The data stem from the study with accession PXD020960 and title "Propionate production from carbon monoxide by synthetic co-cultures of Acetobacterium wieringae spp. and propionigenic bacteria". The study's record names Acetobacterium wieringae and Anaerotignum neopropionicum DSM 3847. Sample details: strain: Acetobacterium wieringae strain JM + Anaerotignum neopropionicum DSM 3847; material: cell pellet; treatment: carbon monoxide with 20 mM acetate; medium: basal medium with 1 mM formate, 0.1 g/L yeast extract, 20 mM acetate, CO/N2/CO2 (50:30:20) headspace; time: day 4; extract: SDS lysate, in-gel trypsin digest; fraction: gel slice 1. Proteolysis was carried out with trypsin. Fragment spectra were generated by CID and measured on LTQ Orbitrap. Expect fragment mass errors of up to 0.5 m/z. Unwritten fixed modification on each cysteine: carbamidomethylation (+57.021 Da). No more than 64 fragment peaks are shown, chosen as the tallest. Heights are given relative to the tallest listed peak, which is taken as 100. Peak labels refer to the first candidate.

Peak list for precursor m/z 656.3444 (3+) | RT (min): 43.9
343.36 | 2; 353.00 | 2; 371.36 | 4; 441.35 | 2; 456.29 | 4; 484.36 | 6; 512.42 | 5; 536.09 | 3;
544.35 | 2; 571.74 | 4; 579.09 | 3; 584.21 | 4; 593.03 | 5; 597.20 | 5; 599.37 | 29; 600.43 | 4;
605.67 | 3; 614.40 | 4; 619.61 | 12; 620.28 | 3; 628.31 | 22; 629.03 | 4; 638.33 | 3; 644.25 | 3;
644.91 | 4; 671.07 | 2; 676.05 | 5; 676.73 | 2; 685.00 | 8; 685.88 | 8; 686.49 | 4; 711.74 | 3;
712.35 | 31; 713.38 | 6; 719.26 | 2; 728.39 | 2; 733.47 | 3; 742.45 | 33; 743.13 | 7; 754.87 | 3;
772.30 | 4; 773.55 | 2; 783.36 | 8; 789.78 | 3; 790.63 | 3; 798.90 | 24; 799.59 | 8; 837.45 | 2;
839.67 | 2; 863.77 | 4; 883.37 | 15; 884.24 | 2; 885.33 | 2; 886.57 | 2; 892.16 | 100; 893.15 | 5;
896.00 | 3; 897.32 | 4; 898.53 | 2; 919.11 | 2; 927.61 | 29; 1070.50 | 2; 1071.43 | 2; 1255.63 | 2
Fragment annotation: 441.35 y3; 512.42 y4; 599.37 y5; 783.36 y7; 897.32 y8; 742.45 y13 2+; 798.90 y14 2+; 892.16 y16 2+; 927.61 y17 2+; 484.36 b5; 597.20 b6; 1070.50 b10; 685.00 b13 2+; 728.39 b14 2+; 837.45 b16 2+; 628.31 y11 2+ or b12 2+; 712.35 y6 or b7; 883.37 y16-NH3 2+ or y16-H2O 2+; 600.43 y5 iso1
Top candidate: IAGEILDKDDNALSAFFK, probability 99%
Error: +3.4 ppm
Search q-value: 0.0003
Observed mass: 1966.011 Da
Order not shown by the fragments: G3-E4, D7-D10, A12-L13, F17-K18